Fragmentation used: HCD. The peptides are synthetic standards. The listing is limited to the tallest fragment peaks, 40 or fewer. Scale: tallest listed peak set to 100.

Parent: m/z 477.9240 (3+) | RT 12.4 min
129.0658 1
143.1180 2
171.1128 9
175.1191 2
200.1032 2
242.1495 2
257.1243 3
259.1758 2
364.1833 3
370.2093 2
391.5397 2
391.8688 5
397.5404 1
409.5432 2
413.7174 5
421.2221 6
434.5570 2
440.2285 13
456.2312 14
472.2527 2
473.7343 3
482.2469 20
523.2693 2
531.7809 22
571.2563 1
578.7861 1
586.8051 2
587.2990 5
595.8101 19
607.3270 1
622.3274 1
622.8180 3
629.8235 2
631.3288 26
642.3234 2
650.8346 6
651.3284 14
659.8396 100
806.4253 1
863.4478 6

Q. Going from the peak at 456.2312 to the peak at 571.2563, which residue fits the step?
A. The match is aspartate (D): gap 115.0251, residue mass 115.0269.

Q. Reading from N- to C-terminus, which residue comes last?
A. Arginine (R).

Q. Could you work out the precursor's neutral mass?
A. Neutral mass = 3 × (m/z − 1.00728) = 1430.750 Da.

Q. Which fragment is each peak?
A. 129.0658 = GA internal, 143.1180 = a2, 171.1128 = b2, 175.1191 = y1, 200.1032 = AQ internal, 242.1495 = b3, 257.1243 = GAQ internal, 364.1833 = y6 2+, 370.2093 = b4, 397.5404 = y10 3+, 413.7174 = y7 2+, 421.2221 = y11 3+, 440.2285 = y12 3+, 456.2312 = y4, 472.2527 = prec-NH3 3+, 473.7343 = y8-NH3 2+, 482.2469 = y8 2+, 523.2693 = y9-NH3 2+, 531.7809 = y9 2+, 571.2563 = y5, 586.8051 = y10-H2O 2+, 587.2990 = y10-NH3 2+, 595.8101 = y10 2+, 622.3274 = y11-H2O 2+, 622.8180 = y11-NH3 2+, 631.3288 = y11 2+, 650.8346 = y12-H2O 2+, 651.3284 = y12-NH3 2+, 659.8396 = y12 2+

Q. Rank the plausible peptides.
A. LGAQVHVRDHSGR
Confidence: 0.99